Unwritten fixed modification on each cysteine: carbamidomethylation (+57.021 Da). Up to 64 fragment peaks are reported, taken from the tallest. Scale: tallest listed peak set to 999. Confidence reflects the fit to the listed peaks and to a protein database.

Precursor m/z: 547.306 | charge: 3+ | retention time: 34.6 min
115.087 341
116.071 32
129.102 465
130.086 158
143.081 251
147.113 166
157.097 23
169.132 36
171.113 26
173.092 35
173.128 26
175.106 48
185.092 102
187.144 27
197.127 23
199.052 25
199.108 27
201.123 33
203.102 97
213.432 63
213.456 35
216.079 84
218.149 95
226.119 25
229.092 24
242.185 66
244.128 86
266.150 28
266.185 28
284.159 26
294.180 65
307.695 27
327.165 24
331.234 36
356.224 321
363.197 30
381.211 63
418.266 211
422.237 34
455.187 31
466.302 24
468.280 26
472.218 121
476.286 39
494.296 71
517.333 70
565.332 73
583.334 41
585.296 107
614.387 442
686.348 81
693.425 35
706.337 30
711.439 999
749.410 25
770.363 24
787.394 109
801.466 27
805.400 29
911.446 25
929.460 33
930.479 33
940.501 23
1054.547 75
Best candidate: AATTLKNNDPPVSLAK
Confidence: very strong, 99%
Cleavages seen: 11 of 15; Protein: Protein disulfide-isomerase (DPMN_114495, A0A9D4QRL5); Position in protein: 59-74; Order not fixed by the main ion series: T4-K6, N8-D9
Matched peaks: 115.087 [a2]; 129.102 [y1-H2O]; 130.086 [y1-NH3]; 143.081 [b2]; 147.113 [y1]; 169.132 [PV-CO internal]; 173.092 [AT internal]; 175.106 [TT-CO internal]; 185.092 [TT-H2O internal]; 197.127 [PV internal]; 201.123 [y2-NH3]; 203.102 [TT internal]; 218.149 [y2]; 226.119 [b3-H2O]; 229.092 [NN internal]; 242.185 [LK internal]; 244.128 [b3]; 266.150 [PVS-H2O internal]; 284.159 [PVS internal]; 294.180 [PPV internal]; 307.695 [y6++]; 327.165 [b4-H2O]; 331.234 [y3]; 356.224 [y7++]; 381.211 [PPVS internal]; 418.266 [y4]; 468.280 [PVSLA internal]; 494.296 [PPVSL internal]; 517.333 [y5]; 565.332 [PPVSLA internal]; 614.387 [y6]; 693.425 [y7-H2O]; 711.439 [y7]; 749.410 [y14++]; 911.446 [b9-H2O]; 929.460 [b9]; 940.501 [y9]; 1054.547 [y10]

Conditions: The sample analysed here came from Dreissena polymorpha. The digest was prepared with trypsin. Measurements were performed with Q Exactive as the instrument.